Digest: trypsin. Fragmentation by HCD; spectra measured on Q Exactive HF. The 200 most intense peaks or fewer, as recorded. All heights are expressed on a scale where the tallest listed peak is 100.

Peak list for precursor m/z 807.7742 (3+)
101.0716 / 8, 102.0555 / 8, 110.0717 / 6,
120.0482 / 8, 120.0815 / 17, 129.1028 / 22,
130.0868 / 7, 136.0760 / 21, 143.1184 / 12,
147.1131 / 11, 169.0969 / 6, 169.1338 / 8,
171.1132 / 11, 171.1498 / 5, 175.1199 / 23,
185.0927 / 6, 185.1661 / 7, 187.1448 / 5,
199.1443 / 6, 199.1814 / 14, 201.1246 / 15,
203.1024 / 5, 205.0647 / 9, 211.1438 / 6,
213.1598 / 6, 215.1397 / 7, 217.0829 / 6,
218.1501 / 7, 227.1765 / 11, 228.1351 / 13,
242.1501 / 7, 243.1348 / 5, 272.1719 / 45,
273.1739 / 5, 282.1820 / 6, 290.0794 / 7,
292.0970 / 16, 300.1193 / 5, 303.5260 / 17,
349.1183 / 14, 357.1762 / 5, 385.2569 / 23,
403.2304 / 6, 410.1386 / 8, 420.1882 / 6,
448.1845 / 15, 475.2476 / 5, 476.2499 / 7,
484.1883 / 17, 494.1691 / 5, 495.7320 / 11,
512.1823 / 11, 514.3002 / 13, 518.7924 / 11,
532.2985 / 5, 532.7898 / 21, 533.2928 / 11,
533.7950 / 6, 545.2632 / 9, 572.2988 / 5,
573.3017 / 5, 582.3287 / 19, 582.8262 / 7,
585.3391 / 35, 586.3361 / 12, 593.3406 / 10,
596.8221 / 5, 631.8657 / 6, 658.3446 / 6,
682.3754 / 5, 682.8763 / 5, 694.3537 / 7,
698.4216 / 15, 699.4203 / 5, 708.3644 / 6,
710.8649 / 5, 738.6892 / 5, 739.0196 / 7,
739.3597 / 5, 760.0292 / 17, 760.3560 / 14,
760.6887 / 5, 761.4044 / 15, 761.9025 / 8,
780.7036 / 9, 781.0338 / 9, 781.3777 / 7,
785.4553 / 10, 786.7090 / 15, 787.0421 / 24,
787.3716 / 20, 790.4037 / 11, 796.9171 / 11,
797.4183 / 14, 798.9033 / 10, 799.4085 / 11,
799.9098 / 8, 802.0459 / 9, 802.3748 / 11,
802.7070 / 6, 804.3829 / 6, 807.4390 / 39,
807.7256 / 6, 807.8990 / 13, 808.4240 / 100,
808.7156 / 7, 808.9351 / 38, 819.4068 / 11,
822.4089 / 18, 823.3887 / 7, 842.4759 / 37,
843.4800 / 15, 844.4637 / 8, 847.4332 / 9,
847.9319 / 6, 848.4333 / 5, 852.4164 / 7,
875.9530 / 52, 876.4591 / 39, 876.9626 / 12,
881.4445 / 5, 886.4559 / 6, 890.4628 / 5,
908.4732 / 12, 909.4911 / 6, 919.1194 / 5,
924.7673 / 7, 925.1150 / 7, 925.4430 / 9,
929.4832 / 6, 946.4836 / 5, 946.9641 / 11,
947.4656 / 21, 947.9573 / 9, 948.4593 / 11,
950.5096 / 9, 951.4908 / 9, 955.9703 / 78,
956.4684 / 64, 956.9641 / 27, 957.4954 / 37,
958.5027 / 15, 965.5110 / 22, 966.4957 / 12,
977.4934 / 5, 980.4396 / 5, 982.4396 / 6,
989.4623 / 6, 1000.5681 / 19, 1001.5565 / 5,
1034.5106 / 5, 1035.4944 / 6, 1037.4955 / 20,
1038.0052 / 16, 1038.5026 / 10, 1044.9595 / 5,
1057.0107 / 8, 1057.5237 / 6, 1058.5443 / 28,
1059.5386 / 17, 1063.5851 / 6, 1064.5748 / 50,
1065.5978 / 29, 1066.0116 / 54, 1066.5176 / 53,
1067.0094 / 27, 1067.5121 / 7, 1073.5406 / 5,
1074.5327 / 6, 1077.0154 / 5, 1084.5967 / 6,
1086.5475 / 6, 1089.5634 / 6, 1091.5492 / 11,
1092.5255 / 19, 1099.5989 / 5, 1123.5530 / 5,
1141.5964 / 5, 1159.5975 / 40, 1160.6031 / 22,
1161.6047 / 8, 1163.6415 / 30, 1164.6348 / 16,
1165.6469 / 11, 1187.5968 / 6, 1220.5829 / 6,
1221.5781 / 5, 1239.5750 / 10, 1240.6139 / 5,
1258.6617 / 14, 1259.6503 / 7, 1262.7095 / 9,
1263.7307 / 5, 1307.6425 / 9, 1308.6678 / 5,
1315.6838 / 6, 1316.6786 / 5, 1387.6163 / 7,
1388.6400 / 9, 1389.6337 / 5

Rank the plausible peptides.
VIQEHSTLGVVVTTDGSIAEIPR
Reliability: confident, 99%

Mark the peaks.
imm(Q) 101.07 | imm(E) 102.06 | imm(H) 110.07 | y(1) 175.12 | a(2) 185.17 | b(2) 213.16 | y(2) 272.17 | y(2) isotope 273.17 | y(3) 385.26 | y(4) 514.30 | b(10) 2+ 532.79 | b(10) 2+ isotope 533.29 | b(10) 2+ 2nd isotope 533.80 | b(11) 2+ 582.33 | b(11) 2+ isotope 582.83 | y(5) 585.34 | b(12) 2+ 631.87 | b(13) 2+ 682.38 | b(13) 2+ isotope 682.88 | b(6) 694.35 | y(6) 698.42 | y(6) isotope 699.42 | y(7) 785.46 | y(8) 842.48 | y(8) isotope 843.48 | b(8)-H2O 890.46 | b(8) 908.47 | y(9) 957.50 | y(9) isotope 958.50 | b(9) 965.51 | y(10) 1058.54 | y(10) isotope 1059.54 | b(10) 1064.57 | y(11)-H2O 1141.60 | y(11) 1159.60 | y(11) isotope 1160.60 | y(11) 2nd isotope 1161.60 | b(11) 1163.64 | b(11) isotope 1164.63 | b(11) 2nd isotope 1165.65 | y(12) 1258.66 | b(12) 1262.71

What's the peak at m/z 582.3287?
The ion at m/z 582.3287 is b(11) 2+, corresponding to the first 11 residues (VIQEHSTLGVV), charge 2+.